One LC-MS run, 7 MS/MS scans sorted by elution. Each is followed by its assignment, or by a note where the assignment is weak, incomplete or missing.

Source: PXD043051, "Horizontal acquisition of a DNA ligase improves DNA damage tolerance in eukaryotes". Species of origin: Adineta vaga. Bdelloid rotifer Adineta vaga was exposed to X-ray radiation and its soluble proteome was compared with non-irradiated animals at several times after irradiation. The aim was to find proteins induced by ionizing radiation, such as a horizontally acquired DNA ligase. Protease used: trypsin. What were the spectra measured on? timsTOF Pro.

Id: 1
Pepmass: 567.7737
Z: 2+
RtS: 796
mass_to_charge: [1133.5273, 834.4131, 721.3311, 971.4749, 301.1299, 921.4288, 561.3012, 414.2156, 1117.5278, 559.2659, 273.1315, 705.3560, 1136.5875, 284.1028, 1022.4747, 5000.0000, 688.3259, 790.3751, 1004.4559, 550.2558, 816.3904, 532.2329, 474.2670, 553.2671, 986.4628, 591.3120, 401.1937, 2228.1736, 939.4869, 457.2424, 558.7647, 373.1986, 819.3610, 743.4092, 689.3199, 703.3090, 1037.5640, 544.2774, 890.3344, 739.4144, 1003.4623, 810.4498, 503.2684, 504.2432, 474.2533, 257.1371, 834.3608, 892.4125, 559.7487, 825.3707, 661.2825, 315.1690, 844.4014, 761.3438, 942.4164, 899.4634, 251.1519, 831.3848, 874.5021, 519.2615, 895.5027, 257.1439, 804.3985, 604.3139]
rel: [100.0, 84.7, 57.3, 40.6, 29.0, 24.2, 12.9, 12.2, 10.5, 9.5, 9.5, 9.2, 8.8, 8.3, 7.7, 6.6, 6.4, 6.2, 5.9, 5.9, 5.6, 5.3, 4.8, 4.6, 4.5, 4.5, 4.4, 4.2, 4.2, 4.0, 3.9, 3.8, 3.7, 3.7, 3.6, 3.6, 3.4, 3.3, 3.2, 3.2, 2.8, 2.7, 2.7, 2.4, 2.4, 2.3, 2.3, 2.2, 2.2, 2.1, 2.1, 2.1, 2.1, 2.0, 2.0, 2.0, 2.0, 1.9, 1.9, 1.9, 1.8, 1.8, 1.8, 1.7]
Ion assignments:
  251.1519 internal HL
  273.1315 a2+
  301.1299 b2+
  414.2156 b3+
  457.2424 y4-NH3+
  474.2670 y4+
  544.2774 y5-NH3+
  558.7647 precursor-H2O++
  559.2659 precursor-NH3++
  561.3012 y5+
  661.2825 b5+
  721.3311 y6+
  834.4131 y7+
  942.4164 b8-H2O+
  971.4749 y8+
Potential peptides:
1. YHLC[Carbamidomethyl]SPTTR [95%]
Modifications: carbamidomethylation on C4
Order not fixed by the main ion series: P6-R9
Another precursor seems to contribute: LTSENSDLTR (2+), giving y5+ 591.3120, y6+ 705.3560, y8+ 921.4288, y9+ 1022.4747

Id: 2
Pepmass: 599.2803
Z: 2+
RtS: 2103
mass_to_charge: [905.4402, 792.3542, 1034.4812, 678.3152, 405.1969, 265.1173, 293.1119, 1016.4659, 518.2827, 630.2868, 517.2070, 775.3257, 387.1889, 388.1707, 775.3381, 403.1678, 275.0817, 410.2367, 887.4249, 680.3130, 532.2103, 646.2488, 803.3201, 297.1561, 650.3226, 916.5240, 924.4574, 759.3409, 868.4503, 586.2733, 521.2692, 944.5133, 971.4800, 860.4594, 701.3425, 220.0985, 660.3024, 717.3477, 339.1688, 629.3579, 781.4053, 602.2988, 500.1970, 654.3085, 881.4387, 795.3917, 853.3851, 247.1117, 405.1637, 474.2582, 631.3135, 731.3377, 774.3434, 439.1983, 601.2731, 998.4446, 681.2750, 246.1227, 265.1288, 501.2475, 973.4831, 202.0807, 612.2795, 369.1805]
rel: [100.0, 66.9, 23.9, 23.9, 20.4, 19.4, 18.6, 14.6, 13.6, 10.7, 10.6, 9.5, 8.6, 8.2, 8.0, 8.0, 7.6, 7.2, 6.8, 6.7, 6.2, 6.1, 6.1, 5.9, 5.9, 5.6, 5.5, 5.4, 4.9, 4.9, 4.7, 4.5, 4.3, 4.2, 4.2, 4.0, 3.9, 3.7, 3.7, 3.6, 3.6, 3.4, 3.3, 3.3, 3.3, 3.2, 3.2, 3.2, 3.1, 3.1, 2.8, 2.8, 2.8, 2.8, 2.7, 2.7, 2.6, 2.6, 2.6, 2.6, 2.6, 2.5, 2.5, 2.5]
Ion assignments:
  265.1173 a2+
  275.0817 internal NC[Carbamidomethyl]
  293.1119 b2+
  387.1889 y3-H2O+
  388.1707 y3-NH3+
  405.1969 y3+
  501.2475 internal LNC[Carbamidomethyl]L
  517.2070 internal ELNC[Carbamidomethyl]
  518.2827 y4+
  532.2103 internal C[Carbamidomethyl]LEE
  660.3024 y5-H2O+
  678.3152 y5+
  774.3434 y6-H2O+
  775.3257 y6-NH3+
  775.3381 b6-H2O+
  792.3542 y6+
  887.4249 y7-H2O+
  905.4402 y7+
  1016.4659 y8-H2O+
  1034.4812 y8+
Potential peptides:
1. YELNC[Carbamidomethyl]LEEK [98%]
Modifications: carbamidomethylation on C5
Order not fixed by the main ion series: E7-K9

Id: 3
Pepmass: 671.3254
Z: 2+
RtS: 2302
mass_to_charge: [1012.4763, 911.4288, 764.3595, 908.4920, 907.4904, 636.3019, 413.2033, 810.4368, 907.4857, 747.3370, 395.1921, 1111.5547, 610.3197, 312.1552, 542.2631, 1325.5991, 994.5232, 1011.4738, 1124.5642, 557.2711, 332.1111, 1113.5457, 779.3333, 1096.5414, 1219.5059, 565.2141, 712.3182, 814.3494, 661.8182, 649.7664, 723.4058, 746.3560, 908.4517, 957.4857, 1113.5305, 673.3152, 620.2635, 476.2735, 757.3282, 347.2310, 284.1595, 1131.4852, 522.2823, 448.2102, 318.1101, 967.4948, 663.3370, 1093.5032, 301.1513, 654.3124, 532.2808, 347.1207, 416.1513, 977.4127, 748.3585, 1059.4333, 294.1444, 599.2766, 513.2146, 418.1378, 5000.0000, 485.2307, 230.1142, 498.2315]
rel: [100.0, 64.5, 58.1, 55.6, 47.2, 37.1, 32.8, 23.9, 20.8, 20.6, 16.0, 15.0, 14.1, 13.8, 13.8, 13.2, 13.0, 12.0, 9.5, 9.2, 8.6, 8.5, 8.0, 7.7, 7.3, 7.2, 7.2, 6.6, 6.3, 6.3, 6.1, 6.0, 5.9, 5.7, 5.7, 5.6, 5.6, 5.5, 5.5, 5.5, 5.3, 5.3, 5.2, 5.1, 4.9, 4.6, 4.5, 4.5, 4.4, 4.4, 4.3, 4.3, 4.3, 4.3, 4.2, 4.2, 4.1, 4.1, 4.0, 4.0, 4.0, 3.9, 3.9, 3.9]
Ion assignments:
  312.1552 b3-H2O+
  347.2310 y3+
  413.2033 b4-H2O+
  418.1378 internal QC[Carbamidomethyl]E
  476.2735 y4+
  498.2315 y8-NH3++
  636.3019 y5+
  746.3560 y6-H2O+
  747.3370 y6-NH3+
  764.3595 y6+
  911.4288 y7+
  1012.4763 y8+
  1111.5547 y9+
Potential peptides:
1. ETVTFQC[Carbamidomethyl]EISK [99%]
Modifications: carbamidomethylation on C7
Order not fixed by the main ion series: E1-T2, I9-K11

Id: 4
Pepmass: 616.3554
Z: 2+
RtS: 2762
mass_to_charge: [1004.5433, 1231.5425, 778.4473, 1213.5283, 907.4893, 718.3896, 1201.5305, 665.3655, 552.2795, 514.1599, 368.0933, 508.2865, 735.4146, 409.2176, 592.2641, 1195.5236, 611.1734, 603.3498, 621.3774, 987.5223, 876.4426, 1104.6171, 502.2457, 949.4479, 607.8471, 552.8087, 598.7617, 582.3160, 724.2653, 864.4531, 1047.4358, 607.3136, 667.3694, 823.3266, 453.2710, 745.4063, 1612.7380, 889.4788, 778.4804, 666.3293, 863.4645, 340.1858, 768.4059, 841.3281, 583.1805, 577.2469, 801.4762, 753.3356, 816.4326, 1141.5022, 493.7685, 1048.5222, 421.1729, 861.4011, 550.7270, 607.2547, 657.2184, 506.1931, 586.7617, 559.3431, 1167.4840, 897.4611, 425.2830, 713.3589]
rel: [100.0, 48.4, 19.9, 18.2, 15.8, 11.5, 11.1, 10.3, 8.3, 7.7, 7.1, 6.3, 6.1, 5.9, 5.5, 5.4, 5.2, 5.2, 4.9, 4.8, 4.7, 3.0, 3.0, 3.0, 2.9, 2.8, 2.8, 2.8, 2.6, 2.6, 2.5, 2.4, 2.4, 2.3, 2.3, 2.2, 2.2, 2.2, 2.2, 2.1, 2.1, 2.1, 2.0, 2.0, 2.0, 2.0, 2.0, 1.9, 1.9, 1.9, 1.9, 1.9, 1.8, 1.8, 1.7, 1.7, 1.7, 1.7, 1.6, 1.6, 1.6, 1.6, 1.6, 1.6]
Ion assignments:
  340.1858 internal PEL
  453.2710 internal PELI
  493.7685 y8-H2O++
  552.2795 y4+
  582.3160 internal PELIE
  607.8471 precursor-NH3++
  665.3655 y5+
  778.4473 y6+
  889.4788 y7-H2O+
  907.4893 y7+
  987.5223 y8-NH3+
  1004.5433 y8+
Potential peptides:
1. KVPELIETFR [90%]
Modifications: none
Order not fixed by the main ion series: K1-V2, E7-R10

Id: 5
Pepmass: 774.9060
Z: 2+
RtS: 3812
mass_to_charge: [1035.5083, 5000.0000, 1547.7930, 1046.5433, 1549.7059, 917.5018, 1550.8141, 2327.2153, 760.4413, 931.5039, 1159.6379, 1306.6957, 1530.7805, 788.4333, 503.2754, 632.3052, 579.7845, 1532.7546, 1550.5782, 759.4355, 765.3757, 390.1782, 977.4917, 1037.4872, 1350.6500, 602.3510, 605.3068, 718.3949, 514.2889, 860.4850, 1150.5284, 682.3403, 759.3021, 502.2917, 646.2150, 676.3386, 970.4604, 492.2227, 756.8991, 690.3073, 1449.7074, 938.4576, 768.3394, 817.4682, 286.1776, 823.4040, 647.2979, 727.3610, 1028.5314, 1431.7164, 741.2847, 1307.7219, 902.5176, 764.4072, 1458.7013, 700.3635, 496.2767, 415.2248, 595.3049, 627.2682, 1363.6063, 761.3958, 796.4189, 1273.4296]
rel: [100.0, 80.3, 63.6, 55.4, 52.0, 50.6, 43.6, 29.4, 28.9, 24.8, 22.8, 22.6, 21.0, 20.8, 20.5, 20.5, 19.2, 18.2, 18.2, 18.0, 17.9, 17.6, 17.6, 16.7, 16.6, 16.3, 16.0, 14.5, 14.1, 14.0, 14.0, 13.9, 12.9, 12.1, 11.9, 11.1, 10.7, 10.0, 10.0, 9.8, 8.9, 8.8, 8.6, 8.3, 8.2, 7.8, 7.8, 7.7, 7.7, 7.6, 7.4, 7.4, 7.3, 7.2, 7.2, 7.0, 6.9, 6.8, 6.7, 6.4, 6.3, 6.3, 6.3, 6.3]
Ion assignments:
  390.1782 b3+
  502.2917 y4+
  632.3052 b5+
  759.4355 y7+
  860.4850 y8+
  917.5018 y9+
  1028.5314 y10-H2O+
  1046.5433 y10+
  1159.6379 y11+
  1306.6957 y12+
Potential peptides:
1. NQFLEGTGSLVLDR [99%]
Modifications: none
Order not fixed by the main ion series: N1-Q2, G8-L10, V11-R14

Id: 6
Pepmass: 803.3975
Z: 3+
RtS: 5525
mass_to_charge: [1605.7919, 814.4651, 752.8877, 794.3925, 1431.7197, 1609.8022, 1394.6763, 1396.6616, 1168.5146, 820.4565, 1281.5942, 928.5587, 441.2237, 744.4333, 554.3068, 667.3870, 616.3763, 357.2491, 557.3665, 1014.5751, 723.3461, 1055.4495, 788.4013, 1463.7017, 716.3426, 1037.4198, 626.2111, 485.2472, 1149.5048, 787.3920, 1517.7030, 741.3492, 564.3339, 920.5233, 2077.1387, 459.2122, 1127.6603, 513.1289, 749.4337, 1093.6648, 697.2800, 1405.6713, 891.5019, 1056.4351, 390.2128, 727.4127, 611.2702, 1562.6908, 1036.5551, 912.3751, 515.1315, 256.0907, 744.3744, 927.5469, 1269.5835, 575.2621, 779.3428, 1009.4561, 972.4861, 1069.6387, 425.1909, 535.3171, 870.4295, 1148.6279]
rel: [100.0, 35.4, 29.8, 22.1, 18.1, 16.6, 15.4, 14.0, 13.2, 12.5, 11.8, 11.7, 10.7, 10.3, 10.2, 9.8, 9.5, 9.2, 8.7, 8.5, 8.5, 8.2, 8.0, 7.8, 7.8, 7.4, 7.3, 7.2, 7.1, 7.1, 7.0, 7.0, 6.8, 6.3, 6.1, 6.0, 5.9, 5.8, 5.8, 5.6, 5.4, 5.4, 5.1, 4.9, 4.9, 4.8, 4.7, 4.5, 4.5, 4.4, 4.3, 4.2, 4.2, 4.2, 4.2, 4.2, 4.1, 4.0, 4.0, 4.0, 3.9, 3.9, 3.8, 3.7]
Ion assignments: -
Potential peptides: no peptide assigned

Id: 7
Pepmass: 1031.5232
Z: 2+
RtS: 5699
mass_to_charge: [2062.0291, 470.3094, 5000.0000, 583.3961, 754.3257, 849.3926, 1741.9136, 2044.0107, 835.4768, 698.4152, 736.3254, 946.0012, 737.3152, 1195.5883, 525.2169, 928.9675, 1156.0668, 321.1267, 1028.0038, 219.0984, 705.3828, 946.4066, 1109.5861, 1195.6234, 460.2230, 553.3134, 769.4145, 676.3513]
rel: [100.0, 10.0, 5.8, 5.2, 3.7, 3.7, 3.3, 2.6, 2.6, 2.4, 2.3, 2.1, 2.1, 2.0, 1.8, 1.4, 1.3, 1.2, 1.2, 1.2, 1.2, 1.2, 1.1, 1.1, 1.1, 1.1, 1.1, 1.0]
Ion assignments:
  321.1267 b2+
  470.3094 y4+
  525.2169 b4+
  583.3961 y5+
  698.4152 y6+
  705.3828 y12++
  736.3254 b6-H2O+
  754.3257 b6+
  769.4145 y13++
  849.3926 b7-H2O+
  1195.6234 y10+
  1741.9136 y15+
  2062.0291 precursor+
Potential peptides:
1. [Acetyl]-MFGFQTLAC[Carbamidomethyl]LH[Oxidation]DIPVVR [90%]
Modifications: acetylation on the N-terminus, carbamidomethylation on C9 and oxidation on H11
Order not fixed by the main ion series: M1-F2, G3-F4, A8-H11, P14-R17